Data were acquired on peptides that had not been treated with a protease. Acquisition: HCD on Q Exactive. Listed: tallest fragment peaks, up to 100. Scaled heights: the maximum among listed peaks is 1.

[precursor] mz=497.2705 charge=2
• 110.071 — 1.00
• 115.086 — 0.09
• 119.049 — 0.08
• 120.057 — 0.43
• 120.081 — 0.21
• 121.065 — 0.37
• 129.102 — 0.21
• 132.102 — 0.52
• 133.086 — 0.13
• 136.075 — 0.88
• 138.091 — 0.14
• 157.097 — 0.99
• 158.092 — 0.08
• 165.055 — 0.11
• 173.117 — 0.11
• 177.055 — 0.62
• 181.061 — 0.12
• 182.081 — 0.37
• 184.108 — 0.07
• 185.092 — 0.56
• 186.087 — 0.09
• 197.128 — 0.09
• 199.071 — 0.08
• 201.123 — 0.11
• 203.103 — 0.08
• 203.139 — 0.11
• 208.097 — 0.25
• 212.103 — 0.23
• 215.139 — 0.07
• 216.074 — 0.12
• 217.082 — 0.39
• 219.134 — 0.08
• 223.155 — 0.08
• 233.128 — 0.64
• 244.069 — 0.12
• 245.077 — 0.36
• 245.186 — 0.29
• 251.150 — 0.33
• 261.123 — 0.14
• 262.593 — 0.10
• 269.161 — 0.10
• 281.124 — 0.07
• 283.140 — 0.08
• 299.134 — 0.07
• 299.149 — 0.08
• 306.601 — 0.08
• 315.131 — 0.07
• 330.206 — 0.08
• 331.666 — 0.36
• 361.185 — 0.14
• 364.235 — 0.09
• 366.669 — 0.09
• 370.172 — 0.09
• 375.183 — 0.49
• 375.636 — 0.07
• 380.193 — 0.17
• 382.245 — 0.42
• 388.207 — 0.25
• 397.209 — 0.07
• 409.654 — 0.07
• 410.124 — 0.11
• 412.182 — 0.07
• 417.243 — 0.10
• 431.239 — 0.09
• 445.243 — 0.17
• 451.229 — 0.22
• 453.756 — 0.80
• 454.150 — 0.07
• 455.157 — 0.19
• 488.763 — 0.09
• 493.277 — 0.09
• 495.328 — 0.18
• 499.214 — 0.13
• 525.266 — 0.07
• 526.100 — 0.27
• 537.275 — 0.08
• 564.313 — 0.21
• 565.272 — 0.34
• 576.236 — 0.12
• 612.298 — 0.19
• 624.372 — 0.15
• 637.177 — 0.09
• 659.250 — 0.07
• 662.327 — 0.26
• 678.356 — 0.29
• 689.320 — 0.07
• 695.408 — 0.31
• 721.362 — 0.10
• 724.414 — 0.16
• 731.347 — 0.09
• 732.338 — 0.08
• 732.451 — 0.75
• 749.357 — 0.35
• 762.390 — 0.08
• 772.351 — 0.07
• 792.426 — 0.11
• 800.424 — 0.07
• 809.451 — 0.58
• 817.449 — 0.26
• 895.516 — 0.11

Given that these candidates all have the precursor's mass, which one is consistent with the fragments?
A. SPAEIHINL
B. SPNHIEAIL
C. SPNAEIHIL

C, that is, SPNAEIHIL.

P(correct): 99%
Peak identities:
m/z 110.071: Imm-H
m/z 132.102: y_1+
m/z 157.097: a_2+
m/z 185.092: b_2+
m/z 245.186: y_2+
m/z 281.124: b_3-H2O+
m/z 283.140: PNA internal
m/z 299.134: b_3+
m/z 315.131: NAE internal
m/z 364.235: y_3-H2O+
m/z 366.669: b_7-NH3++
m/z 370.172: b_4+
m/z 375.183: b_7++
m/z 380.193: EIH internal
m/z 382.245: y_3+
m/z 412.182: PNAE internal
m/z 445.243: y_8-NH3++
m/z 451.229: AEIH internal
m/z 453.756: y_8++
m/z 488.763: p-NH3++
m/z 493.277: EIHI internal
m/z 495.328: y_4+
m/z 499.214: b_5+
m/z 525.266: PNAEI internal
m/z 612.298: b_6+
m/z 624.372: y_5+
m/z 662.327: PNAEIH internal
m/z 695.408: y_6+
m/z 721.362: a_7+
m/z 731.347: b_7-H2O+
m/z 732.338: b_7-NH3+
m/z 749.357: b_7+
m/z 792.426: y_7-NH3+
m/z 809.451: y_7+